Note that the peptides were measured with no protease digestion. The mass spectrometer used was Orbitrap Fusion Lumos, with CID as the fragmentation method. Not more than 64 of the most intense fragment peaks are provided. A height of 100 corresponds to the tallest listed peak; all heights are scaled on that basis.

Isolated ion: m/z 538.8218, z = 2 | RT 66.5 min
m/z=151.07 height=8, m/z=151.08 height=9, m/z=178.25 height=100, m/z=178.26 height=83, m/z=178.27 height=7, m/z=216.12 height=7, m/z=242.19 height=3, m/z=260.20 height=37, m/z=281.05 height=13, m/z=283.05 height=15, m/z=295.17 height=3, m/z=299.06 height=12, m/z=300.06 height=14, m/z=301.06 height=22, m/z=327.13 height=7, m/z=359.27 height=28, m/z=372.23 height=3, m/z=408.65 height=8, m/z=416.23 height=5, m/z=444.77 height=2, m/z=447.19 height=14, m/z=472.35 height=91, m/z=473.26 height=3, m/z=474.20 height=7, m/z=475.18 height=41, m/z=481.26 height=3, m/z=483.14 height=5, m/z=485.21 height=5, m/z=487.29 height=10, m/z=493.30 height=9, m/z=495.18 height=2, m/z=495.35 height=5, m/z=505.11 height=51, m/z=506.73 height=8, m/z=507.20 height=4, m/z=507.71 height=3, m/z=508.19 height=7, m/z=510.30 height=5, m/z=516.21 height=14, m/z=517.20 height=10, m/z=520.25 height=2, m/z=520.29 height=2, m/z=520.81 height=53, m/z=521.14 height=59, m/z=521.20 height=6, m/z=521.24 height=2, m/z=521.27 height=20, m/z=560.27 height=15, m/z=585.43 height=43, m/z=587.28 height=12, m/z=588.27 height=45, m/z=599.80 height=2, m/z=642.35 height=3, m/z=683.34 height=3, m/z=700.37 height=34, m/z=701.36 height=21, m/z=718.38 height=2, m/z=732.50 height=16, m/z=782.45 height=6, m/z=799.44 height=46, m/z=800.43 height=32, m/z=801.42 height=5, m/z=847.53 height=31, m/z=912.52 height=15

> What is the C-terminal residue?
K, lysine.

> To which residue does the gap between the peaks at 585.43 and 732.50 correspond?
The residue matching the gap of 147.07 is phenylalanine (F), residue mass 147.07.

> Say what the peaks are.
y2 +LK (260.20) | y3 +V (359.27) | y4 +L (472.35) | y5 +I (585.43) | y6 +F (732.50) | y7 +D (847.53) | b6 (718.38) | y2-18 (242.19) | b3-18 (327.13) | b4-18 (474.20) | b4-17 (475.18) | b5-18 (587.28) | b5-17 (588.27) | b6-18 (700.37) | b6-17 (701.36) | b7-18 (799.44) | b7-17 (800.43) | b8-18 (912.52)

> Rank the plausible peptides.
QTDFILVLK
Reliability: firm, 99%
Could also be: nothing close

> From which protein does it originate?
Putative protein CASTOR3P (CASTOR3P, Q8NAP1), residues 132 to 140.

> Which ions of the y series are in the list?
y2, y3, y4, y5, y6 and y7.